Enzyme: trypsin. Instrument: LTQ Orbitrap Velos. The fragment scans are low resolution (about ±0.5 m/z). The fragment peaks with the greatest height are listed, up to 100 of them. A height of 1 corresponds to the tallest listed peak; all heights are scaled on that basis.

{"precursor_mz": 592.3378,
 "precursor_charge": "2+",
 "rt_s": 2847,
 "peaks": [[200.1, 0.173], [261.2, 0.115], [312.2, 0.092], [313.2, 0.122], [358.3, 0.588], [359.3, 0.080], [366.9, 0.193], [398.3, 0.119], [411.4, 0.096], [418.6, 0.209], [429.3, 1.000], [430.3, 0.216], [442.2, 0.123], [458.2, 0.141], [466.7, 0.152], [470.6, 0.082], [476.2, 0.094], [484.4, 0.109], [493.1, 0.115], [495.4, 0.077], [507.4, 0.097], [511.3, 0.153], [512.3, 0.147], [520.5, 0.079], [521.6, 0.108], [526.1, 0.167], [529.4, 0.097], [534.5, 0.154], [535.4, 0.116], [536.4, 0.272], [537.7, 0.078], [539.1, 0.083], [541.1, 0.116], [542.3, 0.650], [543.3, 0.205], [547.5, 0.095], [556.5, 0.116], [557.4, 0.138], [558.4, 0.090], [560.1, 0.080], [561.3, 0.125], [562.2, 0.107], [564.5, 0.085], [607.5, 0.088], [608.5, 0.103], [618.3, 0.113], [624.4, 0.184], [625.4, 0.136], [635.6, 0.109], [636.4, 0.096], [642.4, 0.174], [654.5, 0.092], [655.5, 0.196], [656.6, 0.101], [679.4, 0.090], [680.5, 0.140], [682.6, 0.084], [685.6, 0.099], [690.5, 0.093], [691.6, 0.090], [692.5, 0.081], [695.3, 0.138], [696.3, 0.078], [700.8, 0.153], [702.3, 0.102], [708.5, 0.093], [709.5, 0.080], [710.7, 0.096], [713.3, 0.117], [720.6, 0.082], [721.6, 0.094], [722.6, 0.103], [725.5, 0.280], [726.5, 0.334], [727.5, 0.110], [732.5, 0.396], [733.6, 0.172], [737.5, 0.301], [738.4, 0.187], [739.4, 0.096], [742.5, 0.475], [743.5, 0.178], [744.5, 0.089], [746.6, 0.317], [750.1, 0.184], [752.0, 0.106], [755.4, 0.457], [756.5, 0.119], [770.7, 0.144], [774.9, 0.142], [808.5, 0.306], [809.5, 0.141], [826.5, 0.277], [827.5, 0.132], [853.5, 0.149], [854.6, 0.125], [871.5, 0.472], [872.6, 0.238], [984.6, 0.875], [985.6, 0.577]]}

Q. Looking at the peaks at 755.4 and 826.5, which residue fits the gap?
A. The residue mass of alanine (A) is 71.0, which matches the gap of 71.1.

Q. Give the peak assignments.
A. y2 at 261.2; y3 at 358.3; y4 at 429.3; y5 at 542.3; y6 at 655.5; y7 at 742.5; y8 at 871.5; y9 at 984.6; b2 at 200.1; b3 at 313.2; b4 at 442.2; b6 at 642.4; b7 at 755.4; b8 at 826.5; y7-NH3 at 725.5; y8-H2O at 853.5; b5-H2O at 511.3; b6-H2O at 624.4; b7-H2O at 737.5; b8-H2O at 808.5; y3 isotope at 359.3; y4 isotope at 430.3; y5 isotope at 543.3; y6 isotope at 656.6; y7 isotope at 743.5; b7 isotope at 756.5; b8 isotope at 827.5; y8 isotope at 872.6; y9 isotope at 985.6

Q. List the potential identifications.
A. AQLESIIAPNK
Confidence: very strong, 99%
Alternative assignments: nothing close